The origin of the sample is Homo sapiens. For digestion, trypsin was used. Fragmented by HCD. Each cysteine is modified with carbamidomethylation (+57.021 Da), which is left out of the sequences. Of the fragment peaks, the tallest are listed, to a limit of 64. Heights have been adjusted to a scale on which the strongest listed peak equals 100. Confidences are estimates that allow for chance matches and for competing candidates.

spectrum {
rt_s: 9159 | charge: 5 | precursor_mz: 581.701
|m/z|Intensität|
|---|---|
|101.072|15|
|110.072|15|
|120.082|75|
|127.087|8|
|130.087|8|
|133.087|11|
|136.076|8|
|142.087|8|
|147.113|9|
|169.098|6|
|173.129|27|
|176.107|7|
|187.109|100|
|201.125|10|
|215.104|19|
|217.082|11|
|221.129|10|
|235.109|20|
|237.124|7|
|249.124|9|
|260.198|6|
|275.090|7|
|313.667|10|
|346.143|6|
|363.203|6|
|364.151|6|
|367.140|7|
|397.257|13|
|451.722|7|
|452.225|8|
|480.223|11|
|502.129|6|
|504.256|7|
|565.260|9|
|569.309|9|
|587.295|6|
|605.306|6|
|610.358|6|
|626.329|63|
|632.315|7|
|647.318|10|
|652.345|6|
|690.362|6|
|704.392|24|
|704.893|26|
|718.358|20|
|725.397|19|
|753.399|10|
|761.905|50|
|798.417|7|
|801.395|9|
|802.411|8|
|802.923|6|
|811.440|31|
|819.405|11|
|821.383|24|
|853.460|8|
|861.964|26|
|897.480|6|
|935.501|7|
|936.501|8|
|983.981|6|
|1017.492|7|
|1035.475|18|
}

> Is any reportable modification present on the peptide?
Negative.

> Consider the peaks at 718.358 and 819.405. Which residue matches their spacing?
The match is threonine (T): gap 101.047, residue mass 101.048.

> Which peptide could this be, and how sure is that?
DVFREATTDFTVDSRPLTQVGGDHIK
Confidence in the match: very strong

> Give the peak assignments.
y1 147.113
y2 260.198
y3 397.257
y5 569.309
y6 626.329
y6 2+ 313.667
y7 725.397
y7 2+ 363.203
y8 853.460
y13 2+ 704.392
y14 2+ 761.905
y15 2+ 811.440
y16 2+ 861.964
y17 2+ 935.501
b2 215.104
b5 647.318
b6 718.358
b7 819.405
b9 1035.475
y1-NH3 130.087
y9-H2O 936.501
y15-NH3 2+ 802.923
b7-H2O 801.395
b8-H2O 2+ 451.722
a2 187.109
a6 690.362
TV-CO internal 173.129
TV internal 201.125
TD internal 217.082
FT-CO internal 221.129
FT internal 249.124
TDF-H2O internal 346.143
TDF internal 364.151
GGDH internal 367.140
FREA internal 504.256
imm. Q 101.072
imm. H 110.072
imm. F 120.082
y13 2+ isotope 704.893

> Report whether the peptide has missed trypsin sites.
1 (after R4).

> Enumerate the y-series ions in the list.
y1, y2, y3, y5, y6, y7, y8, y13, y14, y15, y16 and y17.

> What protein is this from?
Filamin-B (FLNB, O75369), residues 1242 to 1267.